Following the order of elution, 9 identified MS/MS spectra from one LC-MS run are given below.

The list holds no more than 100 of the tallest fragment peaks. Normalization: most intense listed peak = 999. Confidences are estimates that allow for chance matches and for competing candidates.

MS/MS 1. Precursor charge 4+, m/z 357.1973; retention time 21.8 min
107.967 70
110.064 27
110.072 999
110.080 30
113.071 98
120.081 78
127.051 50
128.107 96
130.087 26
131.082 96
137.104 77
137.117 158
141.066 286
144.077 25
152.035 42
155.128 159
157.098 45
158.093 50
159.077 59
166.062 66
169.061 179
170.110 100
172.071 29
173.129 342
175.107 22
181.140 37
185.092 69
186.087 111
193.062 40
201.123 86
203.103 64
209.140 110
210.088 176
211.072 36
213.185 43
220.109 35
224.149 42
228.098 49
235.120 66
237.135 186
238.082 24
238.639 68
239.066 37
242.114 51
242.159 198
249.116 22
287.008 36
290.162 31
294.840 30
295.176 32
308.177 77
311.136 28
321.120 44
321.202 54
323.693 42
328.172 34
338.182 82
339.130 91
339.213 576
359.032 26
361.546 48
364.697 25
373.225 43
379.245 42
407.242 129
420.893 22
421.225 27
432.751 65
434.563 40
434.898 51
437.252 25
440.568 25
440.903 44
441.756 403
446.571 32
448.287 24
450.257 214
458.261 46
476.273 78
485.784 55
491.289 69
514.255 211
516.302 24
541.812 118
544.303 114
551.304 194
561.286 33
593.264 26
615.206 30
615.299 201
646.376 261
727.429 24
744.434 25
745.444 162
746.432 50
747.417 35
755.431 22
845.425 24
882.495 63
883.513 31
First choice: ANGTTVHVGIHPSK(+8) (confidence 0.99)
Fragment ions:
  110.072 immonium H
  113.071 y2-17^2+
  131.082 internal GT-28
  137.117 y1-18
  141.066 internal GT-18
  144.077 internal NG-28
  155.128 y1
  157.098 internal VG
  158.093 a2
  159.077 internal GT
  169.061 b2-17
  170.110 y3^2+
  172.071 internal NG
  173.129 internal TV-28
  175.107 internal TT-28
  185.092 internal PS
  186.087 b2
  201.123 internal TV
  203.103 internal TT
  209.140 internal VH-28
  224.149 y2-18
  235.120 internal HP
  237.135 internal VH
  238.639 y4^2+
  242.159 y2
  294.840 y8^3+
  295.176 y8^3+ isotope
  321.202 y3-18
  323.693 y6^2+
  338.182 internal TVH
  339.213 y3
  361.546 y10^3+
  373.225 y7^2+
  407.242 internal HVGI
  432.751 y8-18^2+
  437.252 internal TVHV
  441.756 y8^2+
  458.261 y4-18
  476.273 y4
  491.289 y9^2+
  541.812 y10^2+
  646.376 y6
  727.429 y7-18
  745.444 y7
  882.495 y8

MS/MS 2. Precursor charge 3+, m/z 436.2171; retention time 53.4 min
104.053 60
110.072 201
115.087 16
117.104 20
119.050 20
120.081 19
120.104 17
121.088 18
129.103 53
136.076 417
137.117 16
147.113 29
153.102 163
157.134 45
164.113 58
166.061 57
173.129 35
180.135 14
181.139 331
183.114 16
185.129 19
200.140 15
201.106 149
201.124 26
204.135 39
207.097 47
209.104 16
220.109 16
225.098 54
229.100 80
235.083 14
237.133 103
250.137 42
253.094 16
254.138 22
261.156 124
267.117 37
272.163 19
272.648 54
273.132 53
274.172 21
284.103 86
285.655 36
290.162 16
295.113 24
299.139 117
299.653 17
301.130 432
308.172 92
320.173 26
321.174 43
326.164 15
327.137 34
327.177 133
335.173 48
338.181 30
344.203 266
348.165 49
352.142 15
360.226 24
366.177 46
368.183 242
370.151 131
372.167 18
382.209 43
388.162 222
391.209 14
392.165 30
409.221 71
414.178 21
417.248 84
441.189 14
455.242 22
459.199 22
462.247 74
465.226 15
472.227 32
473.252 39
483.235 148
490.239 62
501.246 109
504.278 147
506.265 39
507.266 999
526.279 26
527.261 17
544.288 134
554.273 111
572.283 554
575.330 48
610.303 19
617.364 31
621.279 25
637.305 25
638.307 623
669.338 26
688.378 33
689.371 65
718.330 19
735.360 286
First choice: YHSLAPMYYR(+6) (confidence 0.99)
Fragment ions:
  104.053 immonium M
  110.072 immonium H
  136.076 immonium Y
  157.134 internal LA-28
  164.113 y1-17
  173.129 internal SL-28
  181.139 y1
  183.114 internal SL-18
  185.129 internal LA
  201.106 internal PM-28
  201.124 internal SL
  225.098 internal HS
  229.100 internal PM
  254.138 y3^2+
  267.117 internal MY-28
  272.163 internal SLA
  273.132 a2
  295.113 internal MY
  301.130 b2
  320.173 internal HSL-18
  326.164 b6-18^2+
  327.177 y2-17
  335.173 b6^2+
  338.181 internal HSL
  344.203 y2
  368.183 y5^2+
  370.151 b3-18
  388.162 b3
  392.165 internal PMY
  409.221 internal HSLA
  473.252 a4
  483.235 b4-18
  490.239 y3-17
  501.246 b4
  507.266 y3
  544.288 a5
  554.273 b5-18
  572.283 b5
  621.279 y4-17
  638.307 y4
  669.338 b6
  718.330 y5-17
  735.360 y5

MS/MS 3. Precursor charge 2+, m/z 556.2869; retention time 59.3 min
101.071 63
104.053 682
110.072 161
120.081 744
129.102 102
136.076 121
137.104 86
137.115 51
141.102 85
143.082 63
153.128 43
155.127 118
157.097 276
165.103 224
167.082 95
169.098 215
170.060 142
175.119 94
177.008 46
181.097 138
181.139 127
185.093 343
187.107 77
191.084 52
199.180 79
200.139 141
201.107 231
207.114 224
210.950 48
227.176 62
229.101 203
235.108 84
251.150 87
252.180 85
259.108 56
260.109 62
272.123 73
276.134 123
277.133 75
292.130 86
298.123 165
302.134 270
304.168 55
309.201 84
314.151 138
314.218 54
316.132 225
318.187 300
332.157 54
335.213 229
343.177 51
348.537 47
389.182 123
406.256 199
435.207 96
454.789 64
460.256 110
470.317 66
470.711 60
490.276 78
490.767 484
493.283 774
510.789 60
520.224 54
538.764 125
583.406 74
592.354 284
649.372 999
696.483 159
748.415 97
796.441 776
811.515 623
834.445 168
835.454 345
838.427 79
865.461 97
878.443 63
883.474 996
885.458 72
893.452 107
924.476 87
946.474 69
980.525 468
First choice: MPSFGVSAPGR(+6) (confidence 0.99)
Fragment ions:
  104.053 immonium M
  120.081 immonium F
  129.102 internal GV-28
  141.102 internal AP-28
  157.097 internal GV
  167.082 internal PS-18
  169.098 internal AP
  181.139 y1
  185.093 internal PS
  187.107 internal VS
  201.107 a2
  207.114 internal SF-28
  229.101 b2
  235.108 internal SF
  292.130 internal SFG
  298.123 b3-18
  304.168 internal FGV
  316.132 b3
  318.187 y3-17
  335.213 y3
  389.182 internal PSFG
  490.767 y10^2+
  493.283 y5
  520.224 b5
  592.354 y6
  649.372 y7
  796.441 y8
  865.461 y9-18
  883.474 y9
  980.525 y10

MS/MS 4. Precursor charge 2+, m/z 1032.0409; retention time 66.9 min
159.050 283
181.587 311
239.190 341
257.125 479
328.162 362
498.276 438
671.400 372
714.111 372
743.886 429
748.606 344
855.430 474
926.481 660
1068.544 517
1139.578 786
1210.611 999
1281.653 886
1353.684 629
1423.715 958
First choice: LAQQQAAAAAAAAAAASQQGSAK(+8) (confidence 0.90)
Fragment ions:
  498.276 y5
  855.430 y9
  926.481 y10
  1068.544 y12
  1139.578 y13
  1210.611 y14
  1281.653 y15
  1423.715 y17

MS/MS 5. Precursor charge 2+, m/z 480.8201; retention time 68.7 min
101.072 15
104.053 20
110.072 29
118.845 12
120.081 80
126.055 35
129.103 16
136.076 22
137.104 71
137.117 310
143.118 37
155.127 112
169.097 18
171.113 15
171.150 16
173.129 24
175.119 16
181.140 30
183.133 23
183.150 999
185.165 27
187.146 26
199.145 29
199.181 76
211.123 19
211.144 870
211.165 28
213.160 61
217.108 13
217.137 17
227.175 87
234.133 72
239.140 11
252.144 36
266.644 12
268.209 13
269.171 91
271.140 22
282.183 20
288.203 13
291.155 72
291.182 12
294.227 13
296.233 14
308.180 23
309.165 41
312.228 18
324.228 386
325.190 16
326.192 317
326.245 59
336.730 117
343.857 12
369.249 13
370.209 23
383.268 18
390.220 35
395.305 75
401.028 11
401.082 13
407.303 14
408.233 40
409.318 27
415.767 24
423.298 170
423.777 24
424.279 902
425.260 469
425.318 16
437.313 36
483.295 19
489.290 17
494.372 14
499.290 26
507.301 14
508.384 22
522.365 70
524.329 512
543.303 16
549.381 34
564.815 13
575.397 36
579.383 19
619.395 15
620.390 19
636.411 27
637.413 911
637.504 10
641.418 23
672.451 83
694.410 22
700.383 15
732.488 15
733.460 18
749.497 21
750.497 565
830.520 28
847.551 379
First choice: IPLLVVGNK(+8) (confidence 0.99)
Fragment ions:
  137.117 y1-18
  155.127 y1
  171.150 internal VV-28
  183.150 a2
  185.165 internal LV-28
  199.145 internal VV
  199.181 internal LL-28
  211.144 b2
  213.160 internal LV
  227.175 internal LL
  252.144 y2-17
  269.171 y2
  271.140 internal VGN
  296.233 a3
  308.180 y3-18
  309.165 y3-17
  312.228 internal LVV
  324.228 b3
  326.192 y3
  326.245 internal LLV
  369.249 internal LVVG
  370.209 internal VVGN
  408.233 y4-17
  409.318 a4
  415.767 y8-17^2+
  423.298 internal PLLV
  424.279 y8^2+
  425.260 y4
  437.313 b4
  507.301 y5-17
  522.365 internal PLLVV
  524.329 y5
  579.383 internal PLLVVG
  620.390 y6-17
  637.413 y6
  750.497 y7
  830.520 y8-17
  847.551 y8

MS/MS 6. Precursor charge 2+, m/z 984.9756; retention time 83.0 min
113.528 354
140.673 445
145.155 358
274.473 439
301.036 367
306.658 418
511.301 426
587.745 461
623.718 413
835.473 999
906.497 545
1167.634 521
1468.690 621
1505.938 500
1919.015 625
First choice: DATNVGDEGGFAPNILENK(+8) (confidence 0.90)
Fragment ions:
  511.301 y4
  835.473 y7
  906.497 y8
  1167.634 y11
  1468.690 y14

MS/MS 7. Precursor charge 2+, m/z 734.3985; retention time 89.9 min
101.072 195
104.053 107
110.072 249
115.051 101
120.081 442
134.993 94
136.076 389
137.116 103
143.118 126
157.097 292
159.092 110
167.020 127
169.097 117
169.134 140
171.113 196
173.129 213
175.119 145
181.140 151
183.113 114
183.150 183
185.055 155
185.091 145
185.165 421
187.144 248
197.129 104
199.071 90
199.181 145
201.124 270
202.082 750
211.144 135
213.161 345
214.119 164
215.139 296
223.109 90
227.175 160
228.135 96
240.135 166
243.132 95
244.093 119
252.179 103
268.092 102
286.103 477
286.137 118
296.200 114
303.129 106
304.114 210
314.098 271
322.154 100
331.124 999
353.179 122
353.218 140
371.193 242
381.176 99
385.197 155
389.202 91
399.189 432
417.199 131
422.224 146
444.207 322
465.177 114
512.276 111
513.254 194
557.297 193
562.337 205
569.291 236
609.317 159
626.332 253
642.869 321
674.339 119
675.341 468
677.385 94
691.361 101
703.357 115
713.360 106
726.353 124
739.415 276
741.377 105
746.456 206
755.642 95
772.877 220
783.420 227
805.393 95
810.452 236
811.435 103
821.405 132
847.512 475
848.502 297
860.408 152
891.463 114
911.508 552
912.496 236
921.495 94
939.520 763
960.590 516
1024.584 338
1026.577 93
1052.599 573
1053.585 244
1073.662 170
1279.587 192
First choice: SNEILTAIIQGM(ox)R(+6) (confidence 0.99)
Fragment ions:
  101.072 immonium Q
  104.053 immonium M
  181.140 y1
  185.055 b2-17
  202.082 b2
  303.129 a3
  314.098 b3-17
  331.124 b3
  385.197 y3
  444.207 b4
  513.254 y4
  557.297 b5
  562.337 y5-64
  609.317 y5-17
  626.332 y5
  739.415 y6
  746.456 y7-64
  810.452 y7
  847.512 y8-64
  911.508 y8
  960.590 y9-64
  1024.584 y9

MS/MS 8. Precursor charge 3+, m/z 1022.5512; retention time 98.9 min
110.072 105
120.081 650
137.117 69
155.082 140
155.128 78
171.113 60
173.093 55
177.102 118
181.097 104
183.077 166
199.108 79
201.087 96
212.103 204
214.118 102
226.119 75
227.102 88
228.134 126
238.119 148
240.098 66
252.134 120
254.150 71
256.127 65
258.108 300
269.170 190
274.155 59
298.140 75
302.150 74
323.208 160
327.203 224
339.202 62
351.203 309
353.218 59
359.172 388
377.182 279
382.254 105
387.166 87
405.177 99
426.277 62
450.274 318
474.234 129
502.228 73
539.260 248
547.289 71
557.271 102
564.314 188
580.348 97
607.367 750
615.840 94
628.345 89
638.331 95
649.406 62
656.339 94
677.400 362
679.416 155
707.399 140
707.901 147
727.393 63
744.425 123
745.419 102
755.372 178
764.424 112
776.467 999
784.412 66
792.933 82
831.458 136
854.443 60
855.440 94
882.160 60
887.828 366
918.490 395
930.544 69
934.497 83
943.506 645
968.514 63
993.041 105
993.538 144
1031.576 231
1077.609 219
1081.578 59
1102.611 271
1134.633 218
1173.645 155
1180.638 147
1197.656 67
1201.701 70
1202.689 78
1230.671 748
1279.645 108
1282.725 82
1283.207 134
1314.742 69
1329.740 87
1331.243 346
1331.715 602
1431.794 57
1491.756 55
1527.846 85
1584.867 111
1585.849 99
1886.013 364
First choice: EAGFPPGVVNIVPGFGPTVGAAISSHPQINK(+8) (confidence 0.99)
Fragment ions:
  110.072 immonium H
  120.081 immonium F
  137.117 y1-18
  155.082 internal PG
  155.128 y1
  171.113 internal PT-28
  173.093 a2
  181.097 internal PT-18
  183.077 b2-18
  199.108 internal PT
  201.087 b2
  214.118 internal VN
  226.119 internal PQ
  228.134 internal NI
  240.098 b3-18
  252.134 internal PPG
  254.150 internal PGV
  258.108 b3
  269.170 y2
  302.150 internal GFP
  327.203 internal VNI
  339.202 internal PQI
  351.203 internal PPGV
  353.218 internal PGVV
  359.172 internal PGFG
  377.182 a4
  382.254 y3
  387.166 b4-18
  405.177 b4
  450.274 internal PPGVV
  474.234 a5
  502.228 b5
  557.271 internal PGFGPT
  564.314 internal PPGVVN
  580.348 internal PGVVNI
  607.367 y5
  615.840 y12^2+
  727.393 y6-17
  744.425 y6
  755.372 b8
  764.424 y15^2+
  784.412 y16-17^2+
  792.933 y16^2+
  831.458 y7
  854.443 b9
  918.490 y8
  934.497 y19-18^2+
  943.506 y19^2+
  993.041 y20^2+
  993.538 y20^2+ isotope
  1031.576 y9
  1081.578 b11
  1102.611 y10
  1173.645 y11
  1180.638 b12
  1230.671 y12
  1282.725 y26^2+
  1329.740 y13
  1331.243 y27^2+
  1527.846 y15
  1584.867 y16
  1886.013 y19

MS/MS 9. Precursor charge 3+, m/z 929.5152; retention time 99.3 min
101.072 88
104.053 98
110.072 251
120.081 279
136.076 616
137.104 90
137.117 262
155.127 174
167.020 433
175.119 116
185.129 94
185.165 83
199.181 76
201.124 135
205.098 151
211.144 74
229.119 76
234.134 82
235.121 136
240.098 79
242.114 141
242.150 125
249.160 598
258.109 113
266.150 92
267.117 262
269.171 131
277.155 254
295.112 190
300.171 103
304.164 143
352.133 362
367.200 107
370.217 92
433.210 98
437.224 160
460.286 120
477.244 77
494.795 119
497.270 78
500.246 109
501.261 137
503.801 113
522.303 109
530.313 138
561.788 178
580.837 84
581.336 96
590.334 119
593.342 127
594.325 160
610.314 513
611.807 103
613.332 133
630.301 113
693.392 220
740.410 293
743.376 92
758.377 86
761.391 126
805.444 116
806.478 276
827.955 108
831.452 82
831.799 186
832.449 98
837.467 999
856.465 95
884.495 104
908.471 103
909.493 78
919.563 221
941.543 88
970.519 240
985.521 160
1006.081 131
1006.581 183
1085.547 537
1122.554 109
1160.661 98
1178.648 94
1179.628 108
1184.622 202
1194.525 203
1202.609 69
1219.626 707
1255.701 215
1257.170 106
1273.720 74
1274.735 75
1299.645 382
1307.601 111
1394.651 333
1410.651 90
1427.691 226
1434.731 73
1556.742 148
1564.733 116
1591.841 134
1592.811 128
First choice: YLPPATQVVLISATLPHEILEMTNK(+8) (confidence 0.99)
Fragment ions:
  101.072 immonium Q
  104.053 immonium M
  110.072 immonium H
  136.076 immonium Y
  137.117 y1-18
  155.127 y1
  249.160 a2
  266.150 internal PPA
  269.171 y2
  277.155 b2
  367.200 internal PPAT
  370.217 y3
  477.244 internal LPHE
  497.270 internal PATQV
  501.261 y4
  561.788 y9^2+
  590.334 internal PHEIL
  594.325 internal PPATQV
  610.314 y10^2+
  630.301 y5
  743.376 y6
  837.467 y23^3+
  856.465 y7
  909.493 y16^2+
  985.521 y8
  1122.554 y9
  1202.609 y10-17
  1219.626 y10
  1255.701 y23^2+
  1591.841 y14

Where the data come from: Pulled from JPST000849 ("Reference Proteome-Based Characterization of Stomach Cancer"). Sample: Homo sapiens. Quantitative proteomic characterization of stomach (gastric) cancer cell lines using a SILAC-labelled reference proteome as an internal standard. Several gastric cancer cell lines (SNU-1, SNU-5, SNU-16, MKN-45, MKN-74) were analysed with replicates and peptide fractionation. Experimental condition: strain: SNU-1; material: cells; health: stomach cancer; fraction: fraction 7. Enzymatic digestion was performed using trypsin. Fragmentation was carried out by HCD, with Q Exactive as the instrument.